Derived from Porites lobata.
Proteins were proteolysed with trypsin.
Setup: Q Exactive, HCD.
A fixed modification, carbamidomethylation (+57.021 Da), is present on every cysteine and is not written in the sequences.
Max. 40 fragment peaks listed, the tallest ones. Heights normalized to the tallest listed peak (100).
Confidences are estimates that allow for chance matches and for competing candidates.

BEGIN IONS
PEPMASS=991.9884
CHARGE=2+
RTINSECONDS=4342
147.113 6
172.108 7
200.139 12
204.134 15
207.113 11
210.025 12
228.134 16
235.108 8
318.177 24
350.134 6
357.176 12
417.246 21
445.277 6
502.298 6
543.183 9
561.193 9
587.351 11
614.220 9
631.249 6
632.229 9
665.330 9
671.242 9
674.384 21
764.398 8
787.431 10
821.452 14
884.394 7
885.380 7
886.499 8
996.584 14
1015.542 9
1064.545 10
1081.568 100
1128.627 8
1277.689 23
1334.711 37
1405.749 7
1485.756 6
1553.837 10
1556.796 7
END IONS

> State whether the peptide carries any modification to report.
The answer is no.

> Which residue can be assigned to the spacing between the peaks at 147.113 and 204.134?
It works out to 57.021, which fits glycine (G) (residue mass 57.021).

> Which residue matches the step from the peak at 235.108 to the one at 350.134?
Gap of 115.026 observed, consistent with residue mass 115.027 for aspartate (D).

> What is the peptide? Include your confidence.
* SFDNGGAGPVPYFSGIVNGK (confident)

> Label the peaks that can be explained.
y1+ 147.113; y2+ 204.134; a2+ 207.113; b2+ 235.108; y3+ 318.177; b3+ 350.134; y4+ 417.246; b6-NH3+ 561.193; y6+ 587.351; b7-H2O+ 631.249; b7-NH3+ 632.229; int(PYFSGI) 665.330; y7+ 674.384; y8+ 821.452; b10-H2O+ 884.394; b10-NH3+ 885.380; y10-NH3+ 1064.545; y10+ 1081.568; y12+ 1277.689; y13+ 1334.711; y14+ 1405.749
Probably mixed in: GSPGMPEMLSPGGALVGAGLGK, 2+, precursor 992.01. Ions: y5+ 445.277; y6+ 502.298; y12+ 996.584; y17+ 1553.837